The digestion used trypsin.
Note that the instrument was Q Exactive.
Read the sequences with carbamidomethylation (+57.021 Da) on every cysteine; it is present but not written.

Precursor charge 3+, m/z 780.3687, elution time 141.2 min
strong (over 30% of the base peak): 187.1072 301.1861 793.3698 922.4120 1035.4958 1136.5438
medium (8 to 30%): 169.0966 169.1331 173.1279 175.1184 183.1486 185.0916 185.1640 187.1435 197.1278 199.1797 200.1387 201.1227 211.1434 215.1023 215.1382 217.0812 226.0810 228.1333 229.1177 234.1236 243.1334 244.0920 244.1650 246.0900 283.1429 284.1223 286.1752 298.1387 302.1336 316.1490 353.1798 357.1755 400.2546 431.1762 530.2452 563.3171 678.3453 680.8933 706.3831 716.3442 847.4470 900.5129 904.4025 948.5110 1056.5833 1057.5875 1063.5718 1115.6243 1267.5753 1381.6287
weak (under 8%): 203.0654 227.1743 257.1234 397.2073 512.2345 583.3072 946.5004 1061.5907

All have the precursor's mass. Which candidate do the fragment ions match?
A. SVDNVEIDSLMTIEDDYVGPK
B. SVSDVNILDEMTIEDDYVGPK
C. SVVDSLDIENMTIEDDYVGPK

Answer: C
Per candidate, the matched b and y ions number 12 for A, 11 for B and 14 for C.

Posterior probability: 0.99
Labelled peaks: b2-H2O (169.0966); int. SL-CO (173.1279); b2 (187.1072); int. TI-CO (187.1435); int. TI-H2O (197.1278); int. SL (201.1227); int. DS (203.0654); int. VD (215.1023); int. TI (215.1382); int. EN-H2O (226.0810); int. LD (229.1177); int. IE (243.1334); int. EN (244.0920); y2 (244.1650); int. NM (246.0900); int. VDS-H2O (284.1223); b3 (286.1752); int. DSL-H2O (298.1387); y3 (301.1861); int. VDS (302.1336); int. DSL (316.1490); int. IEN (357.1755); y4 (400.2546); int. DSLD (431.1762); y5 (563.3171); b6-H2O (583.3072); y6 (678.3453); b7 (716.3442); y7 (793.3698); y8-H2O (904.4025); y8 (922.4120); y9 (1035.4958); y10 (1136.5438); y11 (1267.5753); y12 (1381.6287)